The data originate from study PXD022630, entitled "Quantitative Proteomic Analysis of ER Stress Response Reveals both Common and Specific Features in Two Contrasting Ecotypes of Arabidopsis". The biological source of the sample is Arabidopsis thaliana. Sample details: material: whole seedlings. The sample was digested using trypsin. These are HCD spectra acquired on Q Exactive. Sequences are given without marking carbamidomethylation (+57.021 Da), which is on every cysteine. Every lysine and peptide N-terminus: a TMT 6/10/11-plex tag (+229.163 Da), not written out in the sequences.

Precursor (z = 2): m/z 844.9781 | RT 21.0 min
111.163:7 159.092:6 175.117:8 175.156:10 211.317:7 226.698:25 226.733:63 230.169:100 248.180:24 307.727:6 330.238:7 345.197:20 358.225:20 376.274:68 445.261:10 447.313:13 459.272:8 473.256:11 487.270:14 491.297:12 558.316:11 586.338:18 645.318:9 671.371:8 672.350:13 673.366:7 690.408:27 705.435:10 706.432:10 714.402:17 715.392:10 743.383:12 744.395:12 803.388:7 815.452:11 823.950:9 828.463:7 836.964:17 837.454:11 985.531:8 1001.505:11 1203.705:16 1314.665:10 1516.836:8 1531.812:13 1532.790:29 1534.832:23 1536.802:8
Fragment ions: y1+ +K (376.274); y2+ +D (491.297); y4+ +TL (705.435); b1+ +Q (358.225); b2+ +E (487.270); b3+ +A (558.316); b4+ +N (672.350); b5+ +A (743.383); a1+ (330.238); a2+ (459.272); a5+ (715.392); tag ion (230.169)
Candidate sequences:
#1 QEANALQTLDK (99%)
Molecular formula: C67[13C]8H127N17[15N]2O24; Error: -5.6 ppm; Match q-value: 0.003; Protein: Vacuolar protein sorting-associated protein 32 homolog 2 (VPS32.2, Q9SZE4); Position in protein: 11-21; Protein's organism: Arabidopsis thaliana